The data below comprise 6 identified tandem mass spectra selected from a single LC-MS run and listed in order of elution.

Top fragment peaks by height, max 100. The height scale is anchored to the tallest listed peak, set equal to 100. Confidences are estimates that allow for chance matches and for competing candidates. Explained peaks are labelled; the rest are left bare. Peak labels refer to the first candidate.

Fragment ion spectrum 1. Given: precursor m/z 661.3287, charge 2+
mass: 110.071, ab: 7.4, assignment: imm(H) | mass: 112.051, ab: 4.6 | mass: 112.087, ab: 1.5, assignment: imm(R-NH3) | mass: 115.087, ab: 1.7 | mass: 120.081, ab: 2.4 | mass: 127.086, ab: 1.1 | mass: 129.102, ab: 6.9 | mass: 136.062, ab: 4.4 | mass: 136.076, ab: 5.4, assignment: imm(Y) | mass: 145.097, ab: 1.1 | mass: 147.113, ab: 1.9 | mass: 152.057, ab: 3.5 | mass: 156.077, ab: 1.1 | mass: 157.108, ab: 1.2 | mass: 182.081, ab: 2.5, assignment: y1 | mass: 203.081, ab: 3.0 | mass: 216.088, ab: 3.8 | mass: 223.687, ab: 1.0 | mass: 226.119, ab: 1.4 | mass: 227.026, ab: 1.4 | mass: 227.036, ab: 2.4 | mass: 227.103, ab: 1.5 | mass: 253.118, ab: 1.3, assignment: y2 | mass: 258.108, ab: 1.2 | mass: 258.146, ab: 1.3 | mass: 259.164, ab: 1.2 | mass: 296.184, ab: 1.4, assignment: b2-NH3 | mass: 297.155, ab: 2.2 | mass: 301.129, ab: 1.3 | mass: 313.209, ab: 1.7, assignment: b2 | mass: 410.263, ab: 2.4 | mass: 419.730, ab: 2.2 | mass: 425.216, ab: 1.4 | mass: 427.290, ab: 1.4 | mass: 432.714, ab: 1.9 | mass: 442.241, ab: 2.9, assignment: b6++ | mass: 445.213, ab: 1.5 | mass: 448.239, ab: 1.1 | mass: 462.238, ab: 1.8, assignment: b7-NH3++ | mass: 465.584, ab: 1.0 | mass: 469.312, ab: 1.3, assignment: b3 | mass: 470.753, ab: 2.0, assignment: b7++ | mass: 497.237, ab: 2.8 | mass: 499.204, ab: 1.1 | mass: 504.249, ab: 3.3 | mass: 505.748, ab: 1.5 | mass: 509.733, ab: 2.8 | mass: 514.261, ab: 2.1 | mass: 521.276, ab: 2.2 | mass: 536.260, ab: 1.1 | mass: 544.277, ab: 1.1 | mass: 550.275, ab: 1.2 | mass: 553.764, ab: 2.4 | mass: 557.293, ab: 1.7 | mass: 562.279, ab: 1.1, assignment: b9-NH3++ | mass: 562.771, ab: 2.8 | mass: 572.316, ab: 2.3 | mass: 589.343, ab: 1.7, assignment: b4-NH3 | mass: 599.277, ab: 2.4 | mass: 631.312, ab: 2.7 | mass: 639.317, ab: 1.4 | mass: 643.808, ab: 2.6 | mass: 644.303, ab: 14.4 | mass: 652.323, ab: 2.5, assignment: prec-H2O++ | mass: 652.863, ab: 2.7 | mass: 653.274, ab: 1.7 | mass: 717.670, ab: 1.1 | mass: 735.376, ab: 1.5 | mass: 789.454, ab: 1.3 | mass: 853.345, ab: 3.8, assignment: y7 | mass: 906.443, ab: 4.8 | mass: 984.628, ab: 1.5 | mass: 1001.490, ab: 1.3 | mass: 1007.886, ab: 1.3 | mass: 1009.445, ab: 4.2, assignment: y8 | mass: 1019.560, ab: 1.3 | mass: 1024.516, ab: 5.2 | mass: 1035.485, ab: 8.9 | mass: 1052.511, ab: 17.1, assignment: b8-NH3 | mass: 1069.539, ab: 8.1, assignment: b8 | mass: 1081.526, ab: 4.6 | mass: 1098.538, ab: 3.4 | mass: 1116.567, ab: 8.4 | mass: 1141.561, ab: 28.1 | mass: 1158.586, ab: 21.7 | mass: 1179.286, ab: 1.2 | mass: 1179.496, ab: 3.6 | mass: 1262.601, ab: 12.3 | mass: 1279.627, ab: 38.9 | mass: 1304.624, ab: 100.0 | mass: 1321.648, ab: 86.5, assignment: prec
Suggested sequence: RRRHYNGEAY 90%
Modifications: none
Protein's organism: Homo sapiens
Order not fixed by the main ion series: H4-N6

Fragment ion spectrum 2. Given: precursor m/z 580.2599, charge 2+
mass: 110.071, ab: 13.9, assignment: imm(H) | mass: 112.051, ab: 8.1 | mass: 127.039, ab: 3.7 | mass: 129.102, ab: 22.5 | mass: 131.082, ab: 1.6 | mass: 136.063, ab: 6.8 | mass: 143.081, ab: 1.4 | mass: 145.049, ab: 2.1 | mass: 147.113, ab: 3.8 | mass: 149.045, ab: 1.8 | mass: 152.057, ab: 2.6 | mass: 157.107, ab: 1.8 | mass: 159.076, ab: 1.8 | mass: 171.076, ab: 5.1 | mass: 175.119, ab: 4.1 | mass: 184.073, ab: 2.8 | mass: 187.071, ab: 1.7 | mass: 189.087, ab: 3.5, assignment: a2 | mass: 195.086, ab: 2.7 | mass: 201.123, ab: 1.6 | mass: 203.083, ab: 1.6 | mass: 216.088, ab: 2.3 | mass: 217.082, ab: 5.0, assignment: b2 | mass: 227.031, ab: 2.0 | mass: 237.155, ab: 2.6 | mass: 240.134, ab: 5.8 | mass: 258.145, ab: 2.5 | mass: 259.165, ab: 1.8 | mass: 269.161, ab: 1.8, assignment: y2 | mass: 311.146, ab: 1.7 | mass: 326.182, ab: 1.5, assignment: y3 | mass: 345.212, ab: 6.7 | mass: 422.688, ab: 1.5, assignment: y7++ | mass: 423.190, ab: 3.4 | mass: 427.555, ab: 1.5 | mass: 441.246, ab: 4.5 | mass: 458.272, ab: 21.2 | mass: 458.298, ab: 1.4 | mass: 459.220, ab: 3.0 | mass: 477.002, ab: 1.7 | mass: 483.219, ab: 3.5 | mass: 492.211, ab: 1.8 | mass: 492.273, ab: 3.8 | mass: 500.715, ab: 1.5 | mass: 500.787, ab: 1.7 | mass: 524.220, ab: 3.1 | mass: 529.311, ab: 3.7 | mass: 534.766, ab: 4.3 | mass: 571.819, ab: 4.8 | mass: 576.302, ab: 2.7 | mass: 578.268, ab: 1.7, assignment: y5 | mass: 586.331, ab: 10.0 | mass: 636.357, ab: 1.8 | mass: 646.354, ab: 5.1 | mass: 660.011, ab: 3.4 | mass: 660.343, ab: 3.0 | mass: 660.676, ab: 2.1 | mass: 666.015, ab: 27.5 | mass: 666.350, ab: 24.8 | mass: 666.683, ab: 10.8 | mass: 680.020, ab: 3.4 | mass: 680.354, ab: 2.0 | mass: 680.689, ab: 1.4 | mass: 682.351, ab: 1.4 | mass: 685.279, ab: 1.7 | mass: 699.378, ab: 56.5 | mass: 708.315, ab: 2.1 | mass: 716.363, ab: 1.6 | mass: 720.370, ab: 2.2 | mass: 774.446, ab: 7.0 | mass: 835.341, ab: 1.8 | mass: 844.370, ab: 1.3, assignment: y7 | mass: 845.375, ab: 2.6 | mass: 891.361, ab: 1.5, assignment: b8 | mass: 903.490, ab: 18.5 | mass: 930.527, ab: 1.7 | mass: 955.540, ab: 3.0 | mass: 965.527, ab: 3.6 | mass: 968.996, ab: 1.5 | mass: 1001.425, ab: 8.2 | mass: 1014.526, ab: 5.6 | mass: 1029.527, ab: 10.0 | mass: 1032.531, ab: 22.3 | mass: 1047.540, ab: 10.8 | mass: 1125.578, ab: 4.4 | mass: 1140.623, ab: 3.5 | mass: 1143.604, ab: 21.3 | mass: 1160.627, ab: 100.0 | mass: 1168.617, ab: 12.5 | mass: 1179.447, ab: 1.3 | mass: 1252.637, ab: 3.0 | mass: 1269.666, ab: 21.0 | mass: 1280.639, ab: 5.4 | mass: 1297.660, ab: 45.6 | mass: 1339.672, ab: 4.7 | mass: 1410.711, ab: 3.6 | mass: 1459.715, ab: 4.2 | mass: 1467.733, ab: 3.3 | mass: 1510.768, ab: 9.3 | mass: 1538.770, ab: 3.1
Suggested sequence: SEVHEHDGHL 90%
Modifications: none
Protein's organism: Homo sapiens
Order not fixed by the main ion series: S1-E2, H4-E5, H6-D7, H9-L10

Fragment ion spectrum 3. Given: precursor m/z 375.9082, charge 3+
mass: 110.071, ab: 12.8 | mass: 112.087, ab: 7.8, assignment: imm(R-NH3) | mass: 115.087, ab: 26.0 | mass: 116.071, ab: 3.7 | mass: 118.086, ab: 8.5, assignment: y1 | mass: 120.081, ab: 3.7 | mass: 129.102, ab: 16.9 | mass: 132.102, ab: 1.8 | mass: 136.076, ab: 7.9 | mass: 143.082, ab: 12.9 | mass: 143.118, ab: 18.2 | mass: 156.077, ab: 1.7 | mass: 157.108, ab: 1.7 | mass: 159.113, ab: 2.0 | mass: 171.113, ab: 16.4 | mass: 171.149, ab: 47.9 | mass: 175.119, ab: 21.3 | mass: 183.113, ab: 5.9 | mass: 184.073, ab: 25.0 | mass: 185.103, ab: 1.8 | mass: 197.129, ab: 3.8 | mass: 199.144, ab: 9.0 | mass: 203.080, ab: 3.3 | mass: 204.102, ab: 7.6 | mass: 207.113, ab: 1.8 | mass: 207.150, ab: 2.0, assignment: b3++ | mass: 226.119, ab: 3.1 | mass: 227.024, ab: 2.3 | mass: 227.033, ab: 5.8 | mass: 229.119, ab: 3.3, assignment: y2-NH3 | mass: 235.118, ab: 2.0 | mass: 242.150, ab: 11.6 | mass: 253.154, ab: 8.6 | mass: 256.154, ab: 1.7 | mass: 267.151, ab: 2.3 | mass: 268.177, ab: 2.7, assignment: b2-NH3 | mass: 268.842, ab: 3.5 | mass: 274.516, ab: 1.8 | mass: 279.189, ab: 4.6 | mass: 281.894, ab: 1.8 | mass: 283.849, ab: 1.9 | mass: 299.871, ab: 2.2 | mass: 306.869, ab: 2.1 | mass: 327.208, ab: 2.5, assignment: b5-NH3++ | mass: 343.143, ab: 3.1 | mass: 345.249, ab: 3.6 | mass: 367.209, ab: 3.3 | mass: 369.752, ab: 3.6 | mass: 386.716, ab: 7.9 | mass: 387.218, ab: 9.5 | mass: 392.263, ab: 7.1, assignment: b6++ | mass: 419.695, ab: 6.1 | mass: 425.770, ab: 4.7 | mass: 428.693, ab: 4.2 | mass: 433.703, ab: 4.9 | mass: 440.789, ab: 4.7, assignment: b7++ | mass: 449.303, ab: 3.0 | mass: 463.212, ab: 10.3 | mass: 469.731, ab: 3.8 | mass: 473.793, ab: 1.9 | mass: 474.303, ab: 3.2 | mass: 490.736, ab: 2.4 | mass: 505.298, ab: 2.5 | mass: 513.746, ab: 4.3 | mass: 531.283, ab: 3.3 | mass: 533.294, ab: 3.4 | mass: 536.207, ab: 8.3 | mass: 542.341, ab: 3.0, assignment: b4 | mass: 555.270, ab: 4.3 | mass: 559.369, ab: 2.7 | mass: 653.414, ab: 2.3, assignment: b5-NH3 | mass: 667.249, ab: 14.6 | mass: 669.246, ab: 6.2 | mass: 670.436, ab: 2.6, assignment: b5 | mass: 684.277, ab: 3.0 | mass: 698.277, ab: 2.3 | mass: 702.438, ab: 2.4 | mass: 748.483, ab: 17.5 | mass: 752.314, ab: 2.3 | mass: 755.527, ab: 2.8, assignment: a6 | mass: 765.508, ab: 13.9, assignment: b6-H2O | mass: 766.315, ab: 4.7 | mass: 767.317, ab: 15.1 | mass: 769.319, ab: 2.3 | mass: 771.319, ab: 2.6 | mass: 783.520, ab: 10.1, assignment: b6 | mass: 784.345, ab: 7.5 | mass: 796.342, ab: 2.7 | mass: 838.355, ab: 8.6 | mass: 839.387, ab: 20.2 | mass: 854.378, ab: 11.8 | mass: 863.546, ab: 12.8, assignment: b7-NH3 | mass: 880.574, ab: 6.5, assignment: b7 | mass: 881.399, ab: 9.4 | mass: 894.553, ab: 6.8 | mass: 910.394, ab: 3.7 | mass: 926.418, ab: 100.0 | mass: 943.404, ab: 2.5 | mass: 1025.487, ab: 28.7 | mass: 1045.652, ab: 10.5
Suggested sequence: KRKEKLPQV 90%
Modifications: none
Protein's organism: Homo sapiens
Order not fixed by the main ion series: K1-K3

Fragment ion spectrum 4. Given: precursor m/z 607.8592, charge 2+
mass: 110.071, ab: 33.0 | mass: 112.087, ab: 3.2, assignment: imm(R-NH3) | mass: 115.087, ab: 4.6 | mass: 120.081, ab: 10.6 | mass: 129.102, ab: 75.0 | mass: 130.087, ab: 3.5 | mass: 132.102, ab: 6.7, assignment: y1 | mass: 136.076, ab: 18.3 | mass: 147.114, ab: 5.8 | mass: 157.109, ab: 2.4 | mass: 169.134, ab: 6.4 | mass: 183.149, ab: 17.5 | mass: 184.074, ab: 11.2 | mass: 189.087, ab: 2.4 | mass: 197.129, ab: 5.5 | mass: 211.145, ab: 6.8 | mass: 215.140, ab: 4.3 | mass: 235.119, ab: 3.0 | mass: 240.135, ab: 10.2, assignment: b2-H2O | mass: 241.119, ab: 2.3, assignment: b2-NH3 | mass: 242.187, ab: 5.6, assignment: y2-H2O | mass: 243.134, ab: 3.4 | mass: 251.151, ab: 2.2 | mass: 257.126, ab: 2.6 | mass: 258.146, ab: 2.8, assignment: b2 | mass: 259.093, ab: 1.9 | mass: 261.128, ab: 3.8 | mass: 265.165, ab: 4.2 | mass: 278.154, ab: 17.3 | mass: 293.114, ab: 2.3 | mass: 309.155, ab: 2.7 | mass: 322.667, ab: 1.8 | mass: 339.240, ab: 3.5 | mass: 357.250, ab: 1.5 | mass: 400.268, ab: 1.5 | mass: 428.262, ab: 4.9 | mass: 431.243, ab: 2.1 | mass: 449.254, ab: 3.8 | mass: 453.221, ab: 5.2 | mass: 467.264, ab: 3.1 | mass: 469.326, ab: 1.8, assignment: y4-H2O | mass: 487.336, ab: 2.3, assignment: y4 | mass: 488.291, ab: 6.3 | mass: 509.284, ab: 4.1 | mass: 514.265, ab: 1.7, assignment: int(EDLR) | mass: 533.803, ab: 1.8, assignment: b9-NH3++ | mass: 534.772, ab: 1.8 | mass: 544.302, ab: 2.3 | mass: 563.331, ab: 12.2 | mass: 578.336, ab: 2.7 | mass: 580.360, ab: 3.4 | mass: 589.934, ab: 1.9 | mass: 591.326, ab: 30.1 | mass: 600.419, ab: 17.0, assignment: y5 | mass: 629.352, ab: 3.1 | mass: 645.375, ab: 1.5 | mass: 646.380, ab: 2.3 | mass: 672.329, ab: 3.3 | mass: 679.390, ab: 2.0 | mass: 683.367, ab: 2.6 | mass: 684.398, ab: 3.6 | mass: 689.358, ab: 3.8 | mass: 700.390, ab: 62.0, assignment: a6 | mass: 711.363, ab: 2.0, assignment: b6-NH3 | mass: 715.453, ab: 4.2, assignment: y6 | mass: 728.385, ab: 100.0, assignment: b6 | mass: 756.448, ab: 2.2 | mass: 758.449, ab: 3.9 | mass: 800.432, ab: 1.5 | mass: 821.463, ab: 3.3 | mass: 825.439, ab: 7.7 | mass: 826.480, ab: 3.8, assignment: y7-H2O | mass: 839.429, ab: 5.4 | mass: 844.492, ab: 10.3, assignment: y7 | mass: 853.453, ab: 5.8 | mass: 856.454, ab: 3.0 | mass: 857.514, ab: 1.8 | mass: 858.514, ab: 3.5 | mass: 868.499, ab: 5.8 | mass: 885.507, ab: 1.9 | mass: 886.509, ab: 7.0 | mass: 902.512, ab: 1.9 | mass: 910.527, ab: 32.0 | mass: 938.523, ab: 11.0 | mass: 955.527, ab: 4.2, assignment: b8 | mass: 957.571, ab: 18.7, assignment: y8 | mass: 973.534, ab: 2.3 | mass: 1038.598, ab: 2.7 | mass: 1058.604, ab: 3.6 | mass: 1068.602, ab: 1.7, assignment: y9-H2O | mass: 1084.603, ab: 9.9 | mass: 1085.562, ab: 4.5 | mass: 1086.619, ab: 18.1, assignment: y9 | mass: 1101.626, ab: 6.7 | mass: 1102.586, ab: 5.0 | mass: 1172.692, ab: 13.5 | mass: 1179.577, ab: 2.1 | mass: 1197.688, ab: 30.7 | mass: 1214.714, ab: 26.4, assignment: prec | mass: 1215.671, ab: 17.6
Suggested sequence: KEIEDLRAKL 99%
Modifications: none
Protein's organism: Homo sapiens
Order not fixed by the main ion series: R7-A8

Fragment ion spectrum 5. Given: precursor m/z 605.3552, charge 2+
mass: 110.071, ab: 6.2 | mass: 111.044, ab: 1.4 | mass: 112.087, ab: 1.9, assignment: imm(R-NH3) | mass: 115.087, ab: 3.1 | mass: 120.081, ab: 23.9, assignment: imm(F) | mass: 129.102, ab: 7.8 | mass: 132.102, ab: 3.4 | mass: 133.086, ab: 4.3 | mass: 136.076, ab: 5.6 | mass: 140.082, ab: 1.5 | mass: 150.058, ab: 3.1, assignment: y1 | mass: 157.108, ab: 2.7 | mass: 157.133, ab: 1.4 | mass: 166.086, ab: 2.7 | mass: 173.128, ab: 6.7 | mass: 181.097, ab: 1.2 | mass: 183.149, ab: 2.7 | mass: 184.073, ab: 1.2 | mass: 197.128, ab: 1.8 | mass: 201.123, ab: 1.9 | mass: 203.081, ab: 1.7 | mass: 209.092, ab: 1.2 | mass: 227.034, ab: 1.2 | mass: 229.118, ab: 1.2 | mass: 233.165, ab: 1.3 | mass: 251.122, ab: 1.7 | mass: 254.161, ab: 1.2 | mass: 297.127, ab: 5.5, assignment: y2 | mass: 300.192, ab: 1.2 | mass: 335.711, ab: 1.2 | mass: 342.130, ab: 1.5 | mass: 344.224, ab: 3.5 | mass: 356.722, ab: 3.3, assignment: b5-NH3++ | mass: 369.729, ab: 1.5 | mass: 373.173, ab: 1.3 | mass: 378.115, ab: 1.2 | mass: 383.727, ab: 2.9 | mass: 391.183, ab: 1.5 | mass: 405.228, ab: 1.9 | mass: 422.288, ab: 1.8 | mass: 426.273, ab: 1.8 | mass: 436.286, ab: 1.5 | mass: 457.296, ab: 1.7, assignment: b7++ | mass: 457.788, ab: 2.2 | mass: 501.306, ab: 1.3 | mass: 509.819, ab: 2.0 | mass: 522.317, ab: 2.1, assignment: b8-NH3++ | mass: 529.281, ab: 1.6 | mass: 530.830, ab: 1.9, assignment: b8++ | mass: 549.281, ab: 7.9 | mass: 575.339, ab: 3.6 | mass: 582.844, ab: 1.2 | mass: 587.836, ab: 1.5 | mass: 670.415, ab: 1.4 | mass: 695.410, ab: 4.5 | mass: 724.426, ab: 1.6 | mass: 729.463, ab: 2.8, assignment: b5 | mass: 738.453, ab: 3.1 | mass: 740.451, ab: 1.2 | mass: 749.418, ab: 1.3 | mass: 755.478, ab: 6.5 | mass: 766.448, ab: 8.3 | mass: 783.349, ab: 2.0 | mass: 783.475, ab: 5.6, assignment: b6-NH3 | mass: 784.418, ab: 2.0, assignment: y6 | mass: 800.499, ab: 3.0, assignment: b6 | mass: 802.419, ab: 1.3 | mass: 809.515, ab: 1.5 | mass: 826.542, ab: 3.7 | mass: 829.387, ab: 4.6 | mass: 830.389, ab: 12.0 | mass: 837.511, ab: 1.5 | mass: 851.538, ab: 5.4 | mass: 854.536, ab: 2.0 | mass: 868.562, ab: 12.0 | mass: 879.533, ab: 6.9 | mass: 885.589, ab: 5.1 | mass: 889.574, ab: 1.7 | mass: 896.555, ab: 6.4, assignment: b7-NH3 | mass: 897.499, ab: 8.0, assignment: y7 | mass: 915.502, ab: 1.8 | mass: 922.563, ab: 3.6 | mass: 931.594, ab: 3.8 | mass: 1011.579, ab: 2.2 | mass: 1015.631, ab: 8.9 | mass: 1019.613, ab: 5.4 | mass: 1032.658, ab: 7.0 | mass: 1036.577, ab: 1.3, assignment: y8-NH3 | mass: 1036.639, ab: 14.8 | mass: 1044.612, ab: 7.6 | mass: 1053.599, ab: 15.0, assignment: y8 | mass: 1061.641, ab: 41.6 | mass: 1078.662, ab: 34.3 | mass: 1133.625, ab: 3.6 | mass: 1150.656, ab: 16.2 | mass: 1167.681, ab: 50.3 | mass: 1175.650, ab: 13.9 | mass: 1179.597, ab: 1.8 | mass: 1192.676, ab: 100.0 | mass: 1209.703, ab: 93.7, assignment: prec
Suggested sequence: RRLFRAIFM 90%
Modifications: none
Protein's organism: Homo sapiens
Order not fixed by the main ion series: F4-R5

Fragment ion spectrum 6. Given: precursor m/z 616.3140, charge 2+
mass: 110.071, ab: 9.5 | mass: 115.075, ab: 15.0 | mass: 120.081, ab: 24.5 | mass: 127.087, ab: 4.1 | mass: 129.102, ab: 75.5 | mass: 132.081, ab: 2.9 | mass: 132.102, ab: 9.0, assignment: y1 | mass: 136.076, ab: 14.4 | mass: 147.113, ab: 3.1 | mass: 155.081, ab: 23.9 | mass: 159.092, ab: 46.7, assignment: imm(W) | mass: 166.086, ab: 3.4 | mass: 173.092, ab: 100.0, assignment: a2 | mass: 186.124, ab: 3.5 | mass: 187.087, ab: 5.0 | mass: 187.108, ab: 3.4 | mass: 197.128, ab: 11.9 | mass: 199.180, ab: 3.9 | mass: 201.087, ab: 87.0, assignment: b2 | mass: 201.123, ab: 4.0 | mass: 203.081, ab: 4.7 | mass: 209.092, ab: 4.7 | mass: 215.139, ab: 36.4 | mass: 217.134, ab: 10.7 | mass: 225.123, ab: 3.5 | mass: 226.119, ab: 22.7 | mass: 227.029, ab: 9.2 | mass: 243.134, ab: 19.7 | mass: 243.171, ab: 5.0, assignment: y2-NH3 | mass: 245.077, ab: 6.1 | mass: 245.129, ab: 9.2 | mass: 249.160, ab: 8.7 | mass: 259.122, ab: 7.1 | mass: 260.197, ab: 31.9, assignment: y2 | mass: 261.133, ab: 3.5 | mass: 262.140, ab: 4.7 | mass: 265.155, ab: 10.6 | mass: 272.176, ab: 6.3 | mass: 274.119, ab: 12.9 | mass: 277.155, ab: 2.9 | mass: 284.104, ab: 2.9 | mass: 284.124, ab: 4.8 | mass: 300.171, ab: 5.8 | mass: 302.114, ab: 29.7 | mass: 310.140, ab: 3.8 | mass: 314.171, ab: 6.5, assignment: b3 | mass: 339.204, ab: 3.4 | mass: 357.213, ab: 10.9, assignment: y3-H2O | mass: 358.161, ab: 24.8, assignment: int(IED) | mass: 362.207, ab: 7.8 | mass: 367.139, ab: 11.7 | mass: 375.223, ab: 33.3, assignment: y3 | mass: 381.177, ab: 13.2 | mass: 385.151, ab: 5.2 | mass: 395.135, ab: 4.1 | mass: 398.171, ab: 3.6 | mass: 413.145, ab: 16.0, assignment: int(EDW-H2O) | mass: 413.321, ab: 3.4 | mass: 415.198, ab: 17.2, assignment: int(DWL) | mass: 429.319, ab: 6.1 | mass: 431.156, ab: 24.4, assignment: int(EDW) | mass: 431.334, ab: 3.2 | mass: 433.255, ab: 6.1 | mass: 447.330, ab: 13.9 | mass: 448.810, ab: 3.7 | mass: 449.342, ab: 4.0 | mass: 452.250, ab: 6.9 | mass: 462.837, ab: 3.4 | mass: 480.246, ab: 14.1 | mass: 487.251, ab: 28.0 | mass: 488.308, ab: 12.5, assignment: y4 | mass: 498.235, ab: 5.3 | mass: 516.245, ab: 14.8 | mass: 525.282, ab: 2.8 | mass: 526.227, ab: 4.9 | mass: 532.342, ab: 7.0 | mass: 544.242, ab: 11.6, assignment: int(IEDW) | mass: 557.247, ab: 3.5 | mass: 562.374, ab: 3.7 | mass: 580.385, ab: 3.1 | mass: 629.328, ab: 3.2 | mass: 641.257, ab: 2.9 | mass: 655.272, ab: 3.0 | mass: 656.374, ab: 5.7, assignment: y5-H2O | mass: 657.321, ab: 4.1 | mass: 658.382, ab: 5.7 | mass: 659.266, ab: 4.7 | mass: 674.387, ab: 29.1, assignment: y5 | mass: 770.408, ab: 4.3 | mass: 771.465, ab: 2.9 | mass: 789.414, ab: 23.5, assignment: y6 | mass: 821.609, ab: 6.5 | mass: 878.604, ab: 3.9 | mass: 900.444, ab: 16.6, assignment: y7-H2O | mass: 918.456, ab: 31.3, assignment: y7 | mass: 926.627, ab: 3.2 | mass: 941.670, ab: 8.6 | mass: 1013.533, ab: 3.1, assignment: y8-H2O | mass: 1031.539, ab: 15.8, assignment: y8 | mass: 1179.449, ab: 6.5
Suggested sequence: AEIEDWLDKL 99%
Modifications: none
Protein's organism: Homo sapiens
Order not fixed by the main ion series: A1-E2

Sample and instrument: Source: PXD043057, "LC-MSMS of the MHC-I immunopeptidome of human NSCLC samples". Sample from Homo sapiens. Sample conditions: material: lung tumor tissue; clinical group: non-small cell lung carcinoma; extract: MHC class I immunoprecipitation (W6/32), eluted peptides. Enzyme: none (no digestion step). Instrument used: orbitrap.